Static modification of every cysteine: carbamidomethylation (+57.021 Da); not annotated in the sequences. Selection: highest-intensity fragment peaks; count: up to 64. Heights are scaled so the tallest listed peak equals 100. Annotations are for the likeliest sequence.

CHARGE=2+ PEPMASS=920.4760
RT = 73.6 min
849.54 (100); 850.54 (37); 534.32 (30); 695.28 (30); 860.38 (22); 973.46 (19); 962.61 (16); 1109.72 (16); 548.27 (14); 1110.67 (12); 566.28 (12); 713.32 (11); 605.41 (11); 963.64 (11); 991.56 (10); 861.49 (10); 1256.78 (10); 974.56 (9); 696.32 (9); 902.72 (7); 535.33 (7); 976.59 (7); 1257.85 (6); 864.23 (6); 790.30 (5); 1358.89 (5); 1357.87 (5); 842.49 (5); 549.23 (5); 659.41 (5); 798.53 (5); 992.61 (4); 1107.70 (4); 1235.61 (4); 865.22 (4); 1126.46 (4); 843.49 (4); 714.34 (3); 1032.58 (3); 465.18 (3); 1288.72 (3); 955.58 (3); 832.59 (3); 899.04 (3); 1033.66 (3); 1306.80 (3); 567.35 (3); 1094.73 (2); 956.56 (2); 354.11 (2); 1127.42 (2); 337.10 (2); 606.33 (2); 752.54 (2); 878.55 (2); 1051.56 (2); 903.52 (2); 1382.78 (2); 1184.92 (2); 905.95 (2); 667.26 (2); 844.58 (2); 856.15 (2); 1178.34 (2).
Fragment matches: b4-H2O (465.18) | y4 (534.32) | y4 isotope (535.33) | b5-H2O (566.28) | y5 (605.41) | y5 isotope (606.33) | b6-H2O (713.32) | y6 (752.54) | y7-NH3 (832.59) | y7 (849.54) | y7 isotope (850.54) | b7-H2O (860.38) | b7 (878.55) | y8 (962.61) | y8 isotope (963.64) | b8-H2O (973.46) | b8 (991.56) | b8 isotope (992.61) | y9 (1109.72) | y9 isotope (1110.67) | b10 (1235.61) | y10 (1256.78) | y10 isotope (1257.85) | b11-H2O (1288.72) | b11 (1306.80) | y11 (1357.87) | y11 isotope (1358.89)
Possible sequences: {"EPQQTFFLPFAPYVR": "99%"}
Chemical formula: C90H126N20O22 | Calculated mass: 1838.9356 Da | From protein: Uncharacterized protein (Tb10.26.0585, Q389K3) | Organism: Trypanosoma brucei

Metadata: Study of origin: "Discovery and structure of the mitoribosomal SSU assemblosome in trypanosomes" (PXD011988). Sample from Trypanosoma brucei brucei TREU927. Reduction (TCEP), alkylation (iodoacetamide), Lys-C and trypsin digestion, Sep-Pak tC18 cleanup; LC-MS/MS on LTQ Orbitrap Elite, 120,000 resolution MS1, ion trap fragmentation. Sample details: strain: TREU927; material: affinity-purified mitoribosomal small subunit assembly intermediate. Digestion enzyme: trypsin. The experiment used LTQ Orbitrap Elite as its mass spectrometer. Fragment tolerance: 0.5 m/z.